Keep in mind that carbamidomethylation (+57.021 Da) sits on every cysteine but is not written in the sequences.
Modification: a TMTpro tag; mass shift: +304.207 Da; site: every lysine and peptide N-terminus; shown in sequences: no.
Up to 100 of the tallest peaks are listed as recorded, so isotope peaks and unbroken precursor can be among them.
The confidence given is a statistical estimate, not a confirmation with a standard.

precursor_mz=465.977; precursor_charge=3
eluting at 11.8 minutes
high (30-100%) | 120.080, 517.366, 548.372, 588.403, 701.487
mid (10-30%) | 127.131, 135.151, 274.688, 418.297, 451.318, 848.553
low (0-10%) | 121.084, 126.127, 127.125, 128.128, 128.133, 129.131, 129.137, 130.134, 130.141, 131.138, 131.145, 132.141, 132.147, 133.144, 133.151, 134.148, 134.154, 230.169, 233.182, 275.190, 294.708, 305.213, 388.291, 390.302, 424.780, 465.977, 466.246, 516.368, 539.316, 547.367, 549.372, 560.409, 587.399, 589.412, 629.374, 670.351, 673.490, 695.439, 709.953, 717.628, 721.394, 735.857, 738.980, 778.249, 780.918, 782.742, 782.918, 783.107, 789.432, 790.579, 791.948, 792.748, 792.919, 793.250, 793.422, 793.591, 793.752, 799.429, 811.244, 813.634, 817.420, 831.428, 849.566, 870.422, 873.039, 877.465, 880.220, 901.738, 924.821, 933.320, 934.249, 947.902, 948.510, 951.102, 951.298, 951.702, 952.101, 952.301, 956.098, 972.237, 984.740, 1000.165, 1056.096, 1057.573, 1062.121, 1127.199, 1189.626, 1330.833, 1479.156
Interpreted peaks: 451.318 y1 +K; 548.372 y2 +P; 274.688 y2 2+; 695.439 y3 +F; 418.297 b1 +I; 517.366 b2 +V; 588.403 b3 +A; 701.487 b4 +L; 848.553 b5 +F; 390.302 a1; 560.409 a3; 673.490 a4; 465.977 parent 3+; 120.080 Imm-F; 305.213 intact tag; 126.127 reporter ion; 127.125 reporter ion; 127.131 reporter ion; 128.128 reporter ion; 128.133 reporter ion; 129.131 reporter ion; 129.137 reporter ion; 130.134 reporter ion; 130.141 reporter ion; 131.138 reporter ion; 131.145 reporter ion; 132.141 reporter ion; 132.147 reporter ion; 133.144 reporter ion; 133.151 reporter ion; 134.148 reporter ion; 134.154 reporter ion; 135.151 reporter ion; 121.084 Imm-F isotope; 275.190 y2 2+ isotope; 549.372 y2 isotope
Putative IDs:
#1 IVALFPK (confidence 99%)
Modifications: only the fixed ones
Backbone bonds with an ion: 6 of 6
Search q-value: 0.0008
Taxon: Homo sapiens
Precursor neutral mass: 1394.909 Da

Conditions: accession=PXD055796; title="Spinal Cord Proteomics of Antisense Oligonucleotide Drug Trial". The sample is from Homo sapiens. Conditions of this sample: run type: fraction series; material: spinal cord tissue; extract: high-pH reversed-phase peptide fraction; fraction: 55. Cleavage enzyme: trypsin. Run on Orbitrap Astral, fragmented with HCD.